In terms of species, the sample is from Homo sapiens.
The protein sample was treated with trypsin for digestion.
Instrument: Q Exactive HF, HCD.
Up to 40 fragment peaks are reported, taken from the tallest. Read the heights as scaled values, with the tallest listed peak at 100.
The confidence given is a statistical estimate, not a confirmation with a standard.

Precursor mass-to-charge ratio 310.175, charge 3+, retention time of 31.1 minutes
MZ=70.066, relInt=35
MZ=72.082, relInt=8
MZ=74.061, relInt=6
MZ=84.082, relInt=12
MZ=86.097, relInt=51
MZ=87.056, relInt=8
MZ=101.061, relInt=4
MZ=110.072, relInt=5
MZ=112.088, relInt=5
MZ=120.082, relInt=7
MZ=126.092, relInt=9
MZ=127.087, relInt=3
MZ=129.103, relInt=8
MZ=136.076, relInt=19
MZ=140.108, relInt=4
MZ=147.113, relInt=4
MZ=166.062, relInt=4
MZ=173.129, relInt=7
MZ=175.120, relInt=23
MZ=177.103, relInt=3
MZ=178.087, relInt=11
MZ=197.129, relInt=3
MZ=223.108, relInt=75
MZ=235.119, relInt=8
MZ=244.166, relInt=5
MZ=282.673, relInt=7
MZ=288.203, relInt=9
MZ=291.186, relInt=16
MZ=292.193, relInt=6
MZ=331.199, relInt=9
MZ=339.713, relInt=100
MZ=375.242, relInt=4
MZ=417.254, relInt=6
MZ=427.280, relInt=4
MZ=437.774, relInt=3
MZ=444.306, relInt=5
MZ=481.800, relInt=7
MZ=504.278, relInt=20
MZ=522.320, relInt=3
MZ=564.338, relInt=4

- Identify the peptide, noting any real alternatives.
  SYPHLRR, probability 98%

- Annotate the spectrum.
  339.71 y5 2+ | 223.11 a2 | 86.10 imm L/I | 70.07 imm P | 175.12 y1 | 136.08 imm Y | 291.19 y4 2+ | 331.20 y5-NH3 2+ | 235.12 internal PH | 282.67 y4-NH3 2+ | 444.31 y3 | 110.07 imm H | 112.09 imm R-NH3 | 427.28 y3-NH3 | 564.34 y4-NH3

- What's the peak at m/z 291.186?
  m/z 291.186 represents y4 2+, namely the last 4 residues (HLRR), charge 2+.